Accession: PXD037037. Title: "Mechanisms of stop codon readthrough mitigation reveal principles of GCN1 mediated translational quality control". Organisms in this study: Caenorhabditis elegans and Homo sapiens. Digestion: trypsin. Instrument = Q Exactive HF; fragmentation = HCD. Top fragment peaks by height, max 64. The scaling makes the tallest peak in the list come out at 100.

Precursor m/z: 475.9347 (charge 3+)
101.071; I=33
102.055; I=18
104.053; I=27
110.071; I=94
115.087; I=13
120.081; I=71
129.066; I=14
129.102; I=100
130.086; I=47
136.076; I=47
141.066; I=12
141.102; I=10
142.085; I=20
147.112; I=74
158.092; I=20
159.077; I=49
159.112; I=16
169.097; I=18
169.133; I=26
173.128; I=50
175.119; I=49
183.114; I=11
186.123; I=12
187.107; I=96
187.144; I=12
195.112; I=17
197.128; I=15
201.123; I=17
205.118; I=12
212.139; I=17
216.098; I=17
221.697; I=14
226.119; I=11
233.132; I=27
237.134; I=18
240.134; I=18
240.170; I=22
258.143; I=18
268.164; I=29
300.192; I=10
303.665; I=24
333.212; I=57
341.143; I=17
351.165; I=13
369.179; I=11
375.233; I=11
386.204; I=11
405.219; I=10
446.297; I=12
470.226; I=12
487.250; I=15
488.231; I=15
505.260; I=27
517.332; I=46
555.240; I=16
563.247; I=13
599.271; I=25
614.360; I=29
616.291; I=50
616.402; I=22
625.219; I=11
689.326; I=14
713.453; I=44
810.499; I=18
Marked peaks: 101.07 = Imm-Q | 102.06 = Imm-E | 129.10 = y1-H2O | 130.09 = y1-NH3 | 147.11 = y1 | 240.13 = b2-H2O | 258.14 = b2 | 268.16 = internal PVA | 300.19 = y5-NH3++ | 333.21 = y2 | 369.18 = b3-H2O | 446.30 = y3 | 470.23 = b4-H2O | 488.23 = b4 | 517.33 = y4 | 616.29 = b5 | 616.40 = y5 | 713.45 = y6 | 810.50 = y7
Leading candidate: KEETQPPVALK[+58.0055]K, moderate, 75%